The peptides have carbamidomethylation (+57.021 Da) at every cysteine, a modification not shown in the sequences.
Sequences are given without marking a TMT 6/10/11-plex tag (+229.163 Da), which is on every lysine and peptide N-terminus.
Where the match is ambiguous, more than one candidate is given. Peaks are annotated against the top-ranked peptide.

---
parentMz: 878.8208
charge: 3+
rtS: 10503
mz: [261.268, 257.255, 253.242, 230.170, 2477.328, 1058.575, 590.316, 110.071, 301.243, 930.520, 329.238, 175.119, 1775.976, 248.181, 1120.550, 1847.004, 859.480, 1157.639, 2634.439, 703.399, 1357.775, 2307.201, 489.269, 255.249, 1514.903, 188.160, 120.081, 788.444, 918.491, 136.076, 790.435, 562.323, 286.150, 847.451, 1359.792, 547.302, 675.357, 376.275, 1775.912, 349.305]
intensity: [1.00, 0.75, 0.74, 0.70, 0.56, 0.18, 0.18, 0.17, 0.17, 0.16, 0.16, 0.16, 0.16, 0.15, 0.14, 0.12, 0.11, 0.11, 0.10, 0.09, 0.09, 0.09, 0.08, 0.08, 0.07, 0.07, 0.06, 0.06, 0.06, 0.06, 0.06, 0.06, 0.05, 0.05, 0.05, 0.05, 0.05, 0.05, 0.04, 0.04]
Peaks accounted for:
y1 175.119
y4 547.302
y5 675.357
y6 788.444
y7 859.480
y8 930.520
y9 1058.575
y10 1157.639
y11 1514.903
b1 329.238
b2 489.269
b3 590.316
b4 703.399
b5 790.435
b6 847.451
b7 918.491
b9 1120.550
b13 1775.976
b14 1847.004
y2-17 286.150
a1 301.243
a3 562.323
precursor 2634.439
whole tag 230.170
Candidate: VCTISGASDKVQAAIQMIQR
Probability: 99%
Other candidates: nothing close
PTMs: only the fixed ones
Molecular formula: C106[13C]8H198N30[15N]2O34S2
Theoretical neutral mass: 2633.4399 Da
Mass error: +0.3 ppm
Protein: Far upstream element-binding protein (MGAL_10B027877, A0A8B6FWW3)
Residues: 347-366
Observed mass: 2633.441 Da
Order not fixed by the main ion series: S8-D9, M17-Q19

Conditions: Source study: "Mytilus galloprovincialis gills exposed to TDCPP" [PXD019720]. Source species: Mytilus galloprovincialis. Cleavage enzyme: trypsin. Instrument | LTQ Orbitrap Elite.